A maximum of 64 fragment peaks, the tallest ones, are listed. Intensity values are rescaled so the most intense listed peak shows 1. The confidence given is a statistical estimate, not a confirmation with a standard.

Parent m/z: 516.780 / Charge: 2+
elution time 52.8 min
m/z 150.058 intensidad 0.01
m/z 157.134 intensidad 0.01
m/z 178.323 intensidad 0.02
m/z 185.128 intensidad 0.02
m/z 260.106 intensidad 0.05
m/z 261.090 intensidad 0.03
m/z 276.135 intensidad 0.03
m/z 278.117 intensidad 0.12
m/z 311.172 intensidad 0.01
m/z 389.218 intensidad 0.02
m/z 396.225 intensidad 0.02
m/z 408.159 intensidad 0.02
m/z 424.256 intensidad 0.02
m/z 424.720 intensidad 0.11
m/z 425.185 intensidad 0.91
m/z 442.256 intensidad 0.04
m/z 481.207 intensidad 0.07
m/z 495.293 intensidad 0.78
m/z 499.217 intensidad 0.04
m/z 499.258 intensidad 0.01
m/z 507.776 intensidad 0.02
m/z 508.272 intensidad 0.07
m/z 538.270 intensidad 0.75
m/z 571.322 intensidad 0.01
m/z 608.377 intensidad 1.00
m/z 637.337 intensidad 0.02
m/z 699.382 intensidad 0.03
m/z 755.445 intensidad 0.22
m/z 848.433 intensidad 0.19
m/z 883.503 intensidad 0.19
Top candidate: AIPNVLFQM, 0.99
Theoretical neutral mass: 1031.5474 Da | Intensity explained: 94% | Backbone bonds with an ion: 6 of 8 | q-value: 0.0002 | From protein: Pyruvate carboxylase (pycA, A0A0H3JRU9) | Location: 603-611 | Taxon: Staphylococcus aureus | Precursor neutral mass: 1031.545 Da | Termini: one end was not made by the enzyme | Residues whose order the peaks leave open: A1-I2, P3-N4
Annotated peaks:
m/z 150.058 intensidad 0.01 <y1>
m/z 157.134 intensidad 0.01 <a2>
m/z 178.323 intensidad 0.02 <unknown>
m/z 185.128 intensidad 0.02 <b2>
m/z 260.106 intensidad 0.05 <y2-H2O>
m/z 261.090 intensidad 0.03 <y2-NH3>
m/z 276.135 intensidad 0.03 <internal FQ>
m/z 278.117 intensidad 0.12 <y2>
m/z 311.172 intensidad 0.01 <internal PNV>
m/z 389.218 intensidad 0.02 <internal LFQ>
m/z 396.225 intensidad 0.02 <b4>
m/z 408.159 intensidad 0.02 <y3-NH3>
m/z 424.256 intensidad 0.02 <internal IPNV>
m/z 424.720 intensidad 0.11 <unknown>
m/z 425.185 intensidad 0.91 <y3>
m/z 442.256 intensidad 0.04 <unknown>
m/z 481.207 intensidad 0.07 <unknown>
m/z 495.293 intensidad 0.78 <b5>
m/z 499.217 intensidad 0.04 <unknown>
m/z 499.258 intensidad 0.01 <unknown>
m/z 507.776 intensidad 0.02 <prec-H2O 2+>
m/z 508.272 intensidad 0.07 <prec-NH3 2+>
m/z 538.270 intensidad 0.75 <y4>
m/z 571.322 intensidad 0.01 <internal PNVLF>
m/z 608.377 intensidad 1.00 <b6>
m/z 637.337 intensidad 0.02 <y5>
m/z 699.382 intensidad 0.03 <internal PNVLFQ>
m/z 755.445 intensidad 0.22 <b7>
m/z 848.433 intensidad 0.19 <y7>
m/z 883.503 intensidad 0.19 <b8>

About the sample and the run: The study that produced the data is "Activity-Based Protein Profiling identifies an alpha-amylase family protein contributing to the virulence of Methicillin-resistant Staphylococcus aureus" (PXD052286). The sample is from Staphylococcus aureus. Activity-based protein profiling was used to find active retaining glycosidases in methicillin-resistant Staphylococcus aureus as possible drug targets. Live USA300 JE2 cells were labelled with a cocktail of three biotinylated glycosidase probes or with DMSO vehicle, in three biological replicates, and the probe-bound proteins were enriched on streptavidin and identified by LC-MS/MS. Candidate enzymes were then tested by CRISPRi silencing for growth, biofilm formation and virulence. Recorded for this sample: strain: USA300 JE2; material: cells; medium: tryptic soy agar with 100 mM MgCl2; time: 24 h growth; extract: streptavidin enrichment of probe-labelled proteins. Peptides were produced with trypsin as the protease. Instrument: LTQ Orbitrap (fragmentation by CID).